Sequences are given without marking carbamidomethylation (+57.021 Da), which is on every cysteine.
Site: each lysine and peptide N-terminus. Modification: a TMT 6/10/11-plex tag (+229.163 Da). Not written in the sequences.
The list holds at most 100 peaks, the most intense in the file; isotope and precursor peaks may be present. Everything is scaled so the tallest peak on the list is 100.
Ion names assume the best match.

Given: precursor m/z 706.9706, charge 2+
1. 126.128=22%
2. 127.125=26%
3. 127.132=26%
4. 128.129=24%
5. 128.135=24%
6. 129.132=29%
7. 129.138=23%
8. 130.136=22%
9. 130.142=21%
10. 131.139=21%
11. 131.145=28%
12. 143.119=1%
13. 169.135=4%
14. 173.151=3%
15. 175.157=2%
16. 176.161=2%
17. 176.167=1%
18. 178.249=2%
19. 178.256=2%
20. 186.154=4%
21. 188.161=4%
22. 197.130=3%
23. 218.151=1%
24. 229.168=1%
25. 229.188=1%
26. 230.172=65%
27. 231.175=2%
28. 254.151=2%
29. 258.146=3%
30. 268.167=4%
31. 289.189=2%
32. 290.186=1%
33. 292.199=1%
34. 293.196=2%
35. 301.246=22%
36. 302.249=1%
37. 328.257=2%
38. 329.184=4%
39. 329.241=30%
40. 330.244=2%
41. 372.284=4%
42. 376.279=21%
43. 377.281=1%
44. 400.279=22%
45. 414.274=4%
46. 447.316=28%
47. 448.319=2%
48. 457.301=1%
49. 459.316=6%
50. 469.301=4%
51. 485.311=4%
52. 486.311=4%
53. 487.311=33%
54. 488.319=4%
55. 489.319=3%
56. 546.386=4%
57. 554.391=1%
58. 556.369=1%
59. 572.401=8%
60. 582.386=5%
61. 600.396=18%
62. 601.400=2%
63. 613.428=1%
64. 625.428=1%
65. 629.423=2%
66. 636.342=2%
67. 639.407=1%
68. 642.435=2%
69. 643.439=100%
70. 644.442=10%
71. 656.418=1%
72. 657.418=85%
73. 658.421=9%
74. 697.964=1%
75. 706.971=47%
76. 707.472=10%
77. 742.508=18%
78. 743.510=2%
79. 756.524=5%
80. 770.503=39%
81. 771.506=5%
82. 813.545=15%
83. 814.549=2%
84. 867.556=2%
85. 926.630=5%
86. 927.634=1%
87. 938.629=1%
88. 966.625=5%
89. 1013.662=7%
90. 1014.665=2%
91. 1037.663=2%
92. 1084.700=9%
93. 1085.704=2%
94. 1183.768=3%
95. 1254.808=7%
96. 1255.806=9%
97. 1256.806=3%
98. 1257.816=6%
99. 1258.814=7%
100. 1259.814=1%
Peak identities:
y1 +K: 376.279
y2 +A: 447.316
y3 +V: 546.386
y4 +P: 643.439
y5 +I: 756.524
y6 +G: 813.545
y7 +L: 926.630
y8 +S: 1013.662
y9 +A: 1084.700
b1 +V: 329.241
b2 +A: 400.279
b3 +S: 487.311
b4 +L: 600.396
b5 +G: 657.418
b6 +I: 770.503
b7 +P: 867.556
b8 +V: 966.625
b9 +A: 1037.663
y4-H2O: 625.428
b3-H2O: 469.301
b4-H2O: 582.386
b5-H2O: 639.407
a1: 301.246
a2: 372.284
a3: 459.316
a4: 572.401
a5: 629.423
a6: 742.508
a8: 938.629
p-H2O^2: 697.964
p^2: 706.971
int. PV-CO: 169.135
int. PV: 197.130
int. SLG: 258.146
int. GIP: 268.167
int. ASLG: 329.184
intact tag: 230.172
reporter: 126.128
reporter: 127.125
reporter: 127.132
reporter: 128.129
reporter: 128.135
reporter: 129.132
reporter: 129.138
reporter: 130.136
reporter: 130.142
reporter: 131.139
reporter: 131.145
intact tag M+1: 231.175
a1 M+1: 302.249
b1 M+1: 330.244
y1 M+1: 377.281
y2 M+1: 448.319
b3 M+1: 488.319
b3 M+2: 489.319
b4 M+1: 601.400
y4 M+1: 644.442
b5 M+1: 658.421
p^2 M+1: 707.472
a6 M+1: 743.510
b6 M+1: 771.506
y6 M+1: 814.549
y7 M+1: 927.634
y8 M+1: 1014.665
y9 M+1: 1085.704
Sequence: VASLGIPVAK
How sure: 0.99
Molecular formula: C60[13C]8H119N13[15N]2O16 | Bonds covered: 9 of 9 | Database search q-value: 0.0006 | Species: Desulfitobacterium hafniense | Observed mass: 1411.927 Da | Cleavage: one end was not made by the enzyme | Order not shown by the fragments: none

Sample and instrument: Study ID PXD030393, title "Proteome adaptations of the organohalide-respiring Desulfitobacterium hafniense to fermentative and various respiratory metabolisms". Organism: Desulfitobacterium hafniense DCB-2. Experimental condition: strain: DCB-2; material: cells; extract: OFF-Gel peptide fraction; fraction: 12. Proteins were subjected to digestion with trypsin. How were the spectra acquired? On Orbitrap Fusion Lumos, using HCD.